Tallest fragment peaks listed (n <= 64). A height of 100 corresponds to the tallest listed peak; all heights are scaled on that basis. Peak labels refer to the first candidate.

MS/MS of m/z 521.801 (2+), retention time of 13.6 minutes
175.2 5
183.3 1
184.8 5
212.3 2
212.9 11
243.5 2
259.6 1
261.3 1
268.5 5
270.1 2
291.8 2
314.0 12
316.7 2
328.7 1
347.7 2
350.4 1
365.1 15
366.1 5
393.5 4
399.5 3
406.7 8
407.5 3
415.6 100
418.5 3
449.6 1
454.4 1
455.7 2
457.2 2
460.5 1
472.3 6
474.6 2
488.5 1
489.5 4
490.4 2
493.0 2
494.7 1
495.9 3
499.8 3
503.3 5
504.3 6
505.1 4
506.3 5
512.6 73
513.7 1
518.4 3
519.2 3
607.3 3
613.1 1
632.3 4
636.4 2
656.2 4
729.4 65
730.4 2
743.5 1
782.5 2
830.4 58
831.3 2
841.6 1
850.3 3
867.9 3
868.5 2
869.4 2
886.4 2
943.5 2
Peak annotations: 175.2 = y1 +R, 632.3 = y5, 729.4 = y6 +P, 365.1 = y6++, 830.4 = y7 +T, 415.6 = y7++, 472.3 = y8++ +I, 212.9 = b2 +VI, 314.0 = b3 +T, 406.7 = y7-H2O++, 607.3 = b6-H2O, 850.3 = b8-H2O, 512.6 = precursor-H2O++, 730.4 = y6 isotope, 831.3 = y7 isotope
Ranking:
1. VITPDVKDR - firm, 99%
Formula: C45H79N13O15
Calculated monoisotopic mass: 1041.5819 Da
Explained intensity: 75%
From protein: Ketol-acid reductoisomerase (NADP(+)) (ilvC, A0A2T5IKW6)
Location: 265-273
Protein's organism: Trichococcus patagoniensis
Measured neutral mass: 1041.587 Da
Stretches of unproven order: D5-D8

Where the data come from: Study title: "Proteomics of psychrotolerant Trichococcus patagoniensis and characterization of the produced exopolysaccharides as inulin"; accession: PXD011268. The sample was sourced from Trichococcus patagoniensis. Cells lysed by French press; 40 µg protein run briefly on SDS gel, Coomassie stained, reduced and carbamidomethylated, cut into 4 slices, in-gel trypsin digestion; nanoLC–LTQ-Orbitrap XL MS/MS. The sample: strain: DSM 18806T; material: cells; treatment: growth at 0 °C; extract: French press lysate, in-gel tryptic digest; fraction: gel slice c. Digestion: trypsin. The peptide ions were fragmented by CID. Low-resolution MS/MS; allow 0.5 m/z on fragment masses.